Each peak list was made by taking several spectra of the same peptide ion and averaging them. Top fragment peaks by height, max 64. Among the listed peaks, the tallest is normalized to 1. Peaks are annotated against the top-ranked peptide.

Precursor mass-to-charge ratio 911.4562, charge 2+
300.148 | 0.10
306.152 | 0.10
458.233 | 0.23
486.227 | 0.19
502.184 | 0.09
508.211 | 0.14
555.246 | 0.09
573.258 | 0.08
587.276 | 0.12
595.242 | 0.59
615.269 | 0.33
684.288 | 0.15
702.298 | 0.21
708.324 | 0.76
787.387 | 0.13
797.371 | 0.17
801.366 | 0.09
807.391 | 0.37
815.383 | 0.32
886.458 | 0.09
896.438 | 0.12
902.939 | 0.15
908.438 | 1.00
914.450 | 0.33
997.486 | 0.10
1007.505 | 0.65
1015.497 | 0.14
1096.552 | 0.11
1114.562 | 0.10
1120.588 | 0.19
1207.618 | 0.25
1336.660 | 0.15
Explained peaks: {"y2": 306.15, "y4": 508.21, "y5": 595.24, "y6": 708.32, "y7": 807.39, "y8": 908.44, "y9": 1007.51, "y10": 1120.59, "y11": 1207.62, "y12": 1336.66, "b3": 300.15, "b4": 486.23, "b5": 615.27, "b6": 702.30, "b7": 815.38, "b8": 914.45, "b9": 1015.50, "b10": 1114.56, "b6-H2O": 684.29, "b7-H2O": 797.37, "b8-H2O": 896.44, "b9-H2O": 997.49, "b10-H2O": 1096.55, "a4": 458.23, "a5": 587.28, "a7": 787.39, "a8": 886.46, "int. EGWE": 502.18}
First choice: LEGWESLVTVISSDMR
Est. probability: 0.99
Modifications: none
Formula: C79H128N20O27S
Intensity explained: 95%

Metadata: Sampled organism(s): Zea mays. Tandem mass spectra were obtained by CID.